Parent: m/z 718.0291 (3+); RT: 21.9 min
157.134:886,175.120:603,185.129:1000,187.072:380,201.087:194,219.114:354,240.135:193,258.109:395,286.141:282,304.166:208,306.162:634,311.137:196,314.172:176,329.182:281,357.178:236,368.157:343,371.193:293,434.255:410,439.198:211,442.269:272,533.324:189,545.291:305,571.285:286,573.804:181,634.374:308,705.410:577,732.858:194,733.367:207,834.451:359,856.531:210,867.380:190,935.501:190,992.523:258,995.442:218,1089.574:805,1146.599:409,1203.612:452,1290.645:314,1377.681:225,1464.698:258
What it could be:
1. LAEGVFASSSGGPGTEATVKMR | 99%
Mods: none | Monoisotopic mass: 2151.0630 Da | Share of listed intensity explained: 79% | Bonds covered: 18 of 21 | Source protein: Putative Vitamin B12 transporter BtuB (NITMOv2_1830, A0A0K2GBC1) | Location: 84-105 | Protein's organism: Nitrospira moscoviensis | Observed mass: 2151.065 Da | Order taken from the database: L1-A2, V5-A7
Peaks accounted for:
157.134:886 (a2),175.120:603 (y1),185.129:1000 (b2),187.072:380 (int. EG),201.087:194 (int. AE),219.114:354 (int. FA),240.135:193 (?),258.109:395 (int. AEG),286.141:282 (int. EGV),304.166:208 (int. GVF),306.162:634 (y2),311.137:196 (?),314.172:176 (b3),329.182:281 (?),357.178:236 (int. AEGV),368.157:343 (?),371.193:293 (b4),434.255:410 (y3),439.198:211 (?),442.269:272 (?),533.324:189 (y4),545.291:305 (y10(2+)),571.285:286 (?),573.804:181 (y11(2+)),634.374:308 (y5),705.410:577 (y6),732.858:194 (y15(2+)),733.367:207 (?),834.451:359 (y7),856.531:210 (?),867.380:190 (?),935.501:190 (y8),992.523:258 (y9),995.442:218 (?),1089.574:805 (y10),1146.599:409 (y11),1203.612:452 (y12),1290.645:314 (y13),1377.681:225 (y14),1464.698:258 (?)

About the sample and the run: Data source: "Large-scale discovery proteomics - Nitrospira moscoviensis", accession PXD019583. The sample under study is from Nitrospira moscoviensis. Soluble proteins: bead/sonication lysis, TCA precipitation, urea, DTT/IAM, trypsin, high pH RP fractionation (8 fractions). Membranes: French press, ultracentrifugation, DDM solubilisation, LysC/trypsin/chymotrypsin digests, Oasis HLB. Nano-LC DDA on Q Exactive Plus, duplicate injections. Conditions of this sample: strain: M-1; genome: NZ_CP011801.1; material: cells; medium: NOB mineral salts medium with nitrite; setting: membrane bioreactor, steady state; extract: membrane protein fraction (DDM solubilised). For digestion, trypsin was used.